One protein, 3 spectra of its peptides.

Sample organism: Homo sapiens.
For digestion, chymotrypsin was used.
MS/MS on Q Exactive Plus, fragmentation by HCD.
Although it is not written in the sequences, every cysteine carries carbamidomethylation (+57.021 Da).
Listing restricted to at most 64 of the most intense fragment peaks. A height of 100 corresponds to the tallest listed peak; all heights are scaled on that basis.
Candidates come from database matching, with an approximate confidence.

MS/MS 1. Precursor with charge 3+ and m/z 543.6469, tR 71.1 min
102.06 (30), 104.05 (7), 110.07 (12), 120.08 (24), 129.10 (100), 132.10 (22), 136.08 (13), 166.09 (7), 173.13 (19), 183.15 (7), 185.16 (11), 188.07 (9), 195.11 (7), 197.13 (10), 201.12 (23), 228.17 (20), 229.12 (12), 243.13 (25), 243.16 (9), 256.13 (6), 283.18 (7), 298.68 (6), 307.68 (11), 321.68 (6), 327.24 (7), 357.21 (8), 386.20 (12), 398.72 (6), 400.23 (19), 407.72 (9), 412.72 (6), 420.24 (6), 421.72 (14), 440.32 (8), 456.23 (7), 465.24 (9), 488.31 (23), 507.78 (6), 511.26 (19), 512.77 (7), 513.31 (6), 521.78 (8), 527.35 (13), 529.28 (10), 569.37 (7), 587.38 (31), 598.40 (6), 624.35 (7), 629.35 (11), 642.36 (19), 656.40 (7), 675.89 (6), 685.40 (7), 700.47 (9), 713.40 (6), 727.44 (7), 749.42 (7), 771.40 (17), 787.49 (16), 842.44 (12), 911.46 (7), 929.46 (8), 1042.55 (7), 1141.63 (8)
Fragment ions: y1 at 132.10; y4 at 488.31; y5 at 587.38; y6 at 700.47; y7 at 787.49; b3 at 400.23; b4 at 513.31; b5 at 642.36; b5++ at 321.68; b6 at 771.40; b6++ at 386.20; b7 at 842.44; b7++ at 421.72; b8 at 929.46; b8++ at 465.24; b9 at 1042.55; b9++ at 521.78; b10 at 1141.63; b13++ at 749.42; y2-H2O at 243.13; y5-H2O at 569.37; b5-H2O at 624.35; b7-H2O++ at 412.72; b8-H2O at 911.46; b8-H2O++ at 456.23; b9-H2O++ at 512.77; b12-H2O++ at 675.89; internal SL-CO at 173.13; internal SL at 201.12; internal VK at 228.17; internal DI at 229.12; internal VKV at 327.24; internal KDI at 357.21; internal LVKV at 440.32; immonium E at 102.06
Possible sequences:
  RKDIEEASLVKVEL [high]

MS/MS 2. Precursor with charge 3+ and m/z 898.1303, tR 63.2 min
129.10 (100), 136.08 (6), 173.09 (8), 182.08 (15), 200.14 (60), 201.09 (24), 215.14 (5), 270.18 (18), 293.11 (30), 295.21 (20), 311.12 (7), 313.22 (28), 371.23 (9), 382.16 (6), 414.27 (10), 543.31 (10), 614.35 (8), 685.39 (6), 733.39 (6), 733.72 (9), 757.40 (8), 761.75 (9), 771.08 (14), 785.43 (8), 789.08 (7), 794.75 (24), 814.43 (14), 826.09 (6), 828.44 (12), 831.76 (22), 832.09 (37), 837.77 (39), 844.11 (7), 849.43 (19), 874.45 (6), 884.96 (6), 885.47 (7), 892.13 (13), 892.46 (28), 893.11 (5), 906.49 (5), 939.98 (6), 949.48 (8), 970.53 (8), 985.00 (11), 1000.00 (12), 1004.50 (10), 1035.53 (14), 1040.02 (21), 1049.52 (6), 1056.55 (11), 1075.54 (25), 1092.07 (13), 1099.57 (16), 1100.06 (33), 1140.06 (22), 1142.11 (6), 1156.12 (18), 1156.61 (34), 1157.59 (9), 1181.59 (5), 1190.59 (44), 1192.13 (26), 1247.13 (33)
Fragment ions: y1 at 182.08; y2 at 311.12; y3 at 382.16; y16++ at 939.98; y17++ at 1004.50; y18++ at 1040.02; y19++ at 1075.54; y20++ at 1140.06; y21++ at 1190.59; y22++ at 1247.13; y22+++ at 831.76; y23+++ at 874.45; b2 at 200.14; b3 at 313.22; b4 at 414.27; b5 at 543.31; b6 at 614.35; b7 at 685.39; b8 at 814.43; b17++ at 906.49; b18++ at 970.53; b20++ at 1099.57; b21++ at 1156.12; y2-H2O at 293.11; b3-H2O at 295.21; precursor-H2O+++ at 892.13; precursor-NH3+++ at 892.46; internal EA-CO at 173.09; internal EA at 201.09; internal LT at 215.14; immonium Y at 136.08; y22+++ isotope at 832.09
Possible sequences:
  AKLTEAAEQNKEAIRSAKEEIAEY [high]

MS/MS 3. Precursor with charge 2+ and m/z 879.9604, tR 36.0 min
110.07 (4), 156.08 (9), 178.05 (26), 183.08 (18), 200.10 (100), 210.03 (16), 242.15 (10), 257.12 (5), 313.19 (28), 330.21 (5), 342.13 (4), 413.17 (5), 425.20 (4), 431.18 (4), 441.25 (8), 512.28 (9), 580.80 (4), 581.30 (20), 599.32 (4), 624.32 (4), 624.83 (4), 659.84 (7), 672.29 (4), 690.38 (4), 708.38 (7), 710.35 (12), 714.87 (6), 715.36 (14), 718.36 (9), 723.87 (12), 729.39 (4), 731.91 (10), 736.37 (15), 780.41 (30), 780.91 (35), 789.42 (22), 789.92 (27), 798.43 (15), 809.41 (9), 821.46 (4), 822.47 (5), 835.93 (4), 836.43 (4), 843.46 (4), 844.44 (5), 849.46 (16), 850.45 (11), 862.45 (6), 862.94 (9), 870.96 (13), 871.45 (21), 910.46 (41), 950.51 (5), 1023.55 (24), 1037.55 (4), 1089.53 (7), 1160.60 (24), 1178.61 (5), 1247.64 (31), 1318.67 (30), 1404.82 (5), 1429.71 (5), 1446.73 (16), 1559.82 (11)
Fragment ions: y3 at 425.20; y4 at 581.30; y5 at 710.35; y6 at 809.41; y7 at 910.46; y8 at 1023.55; y9 at 1160.60; y9++ at 580.80; y10 at 1247.64; y10++ at 624.32; y11 at 1318.67; y11++ at 659.84; y12 at 1446.73; y12++ at 723.87; y13 at 1559.82; y13++ at 780.41; y14++ at 844.44; b2 at 200.10; b3 at 313.19; b4 at 441.25; b5 at 512.28; b6 at 599.32; b7 at 736.37; b8 at 849.46; b9 at 950.51; b11 at 1178.61; b13++ at 731.91; b14++ at 789.42; y12-NH3 at 1429.71; y12-H2O++ at 714.87; y12-NH3++ at 715.36; y14-NH3++ at 835.93; b2-NH3 at 183.08; b7-H2O at 718.36; b14-NH3++ at 780.91; a7 at 708.38; a8 at 821.46; precursor-H2O++ at 870.96; precursor-NH3++ at 871.45; internal QI at 242.15; immonium H at 110.07; y10++ isotope at 624.83; b14++ isotope at 789.92; y14-NH3++ isotope at 836.43
Possible sequences:
  AQIQASHITVERKDY [high]

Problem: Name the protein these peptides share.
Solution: Neurofilament medium polypeptide (NEFM, P07197).

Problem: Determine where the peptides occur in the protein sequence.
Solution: RKDIEEASLVKVEL (207-220), AQIQASHITVERKDY (247-261), AKLTEAAEQNKEAIRSAKEEIAEY (297-320).

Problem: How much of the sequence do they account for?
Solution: Sequence coverage: 53/916 residues, 6%.